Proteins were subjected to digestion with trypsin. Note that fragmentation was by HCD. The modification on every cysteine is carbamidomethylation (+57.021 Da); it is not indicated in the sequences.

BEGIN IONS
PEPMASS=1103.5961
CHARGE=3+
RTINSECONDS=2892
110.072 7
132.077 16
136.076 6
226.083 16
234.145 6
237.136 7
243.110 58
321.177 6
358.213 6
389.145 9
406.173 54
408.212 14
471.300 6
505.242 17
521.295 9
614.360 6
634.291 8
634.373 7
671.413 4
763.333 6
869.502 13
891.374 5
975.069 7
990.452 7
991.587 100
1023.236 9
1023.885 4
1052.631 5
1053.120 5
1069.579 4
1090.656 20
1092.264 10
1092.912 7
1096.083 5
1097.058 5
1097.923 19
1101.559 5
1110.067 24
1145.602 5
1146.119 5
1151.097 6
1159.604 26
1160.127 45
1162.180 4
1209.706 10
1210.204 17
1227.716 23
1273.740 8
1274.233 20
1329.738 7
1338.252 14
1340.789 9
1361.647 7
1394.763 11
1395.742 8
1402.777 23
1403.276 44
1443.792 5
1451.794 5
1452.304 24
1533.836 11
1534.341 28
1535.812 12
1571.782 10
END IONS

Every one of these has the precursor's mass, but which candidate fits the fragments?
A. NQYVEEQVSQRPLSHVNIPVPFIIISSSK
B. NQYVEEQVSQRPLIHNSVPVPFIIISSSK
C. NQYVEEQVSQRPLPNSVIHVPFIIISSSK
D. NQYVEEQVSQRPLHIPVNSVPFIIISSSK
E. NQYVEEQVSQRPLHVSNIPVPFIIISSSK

Answer: C

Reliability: almost certain
Ion assignments: imm H = 110.072, imm Y = 136.076, b2-NH3 = 226.083, y2 = 234.145, HV internal = 237.136, b2 = 243.110, y3 = 321.177, PFI internal = 358.213, b3-NH3 = 389.145, b3 = 406.173, y4 = 408.212, PFII internal = 471.300, b4 = 505.242, y5 = 521.295, y11++ = 614.360, b5 = 634.291, y6 = 634.373, PFIIIS internal = 671.413, b6 = 763.333, y16++ = 869.502, b8 = 990.452, y9 = 991.587, y19++ = 1052.631, y10 = 1090.656, prec-NH3+++ = 1097.923, b19-NH3++ = 1101.559, b19++ = 1110.067, b20-NH3++ = 1151.097, b20++ = 1159.604, y22++ = 1209.706, y22++ M+1 = 1210.204, y11 = 1227.716, y23++ = 1273.740, y23++ M+1 = 1274.233, y24-NH3++ = 1329.738, y24++ = 1338.252, y12 = 1340.789, b11 = 1361.647, b24++ = 1394.763, y25++ = 1402.777, y25++ M+1 = 1403.276, y26-NH3++ = 1443.792, y26++ = 1452.304, y27++ = 1533.836, y27++ M+1 = 1534.341, b13 = 1571.782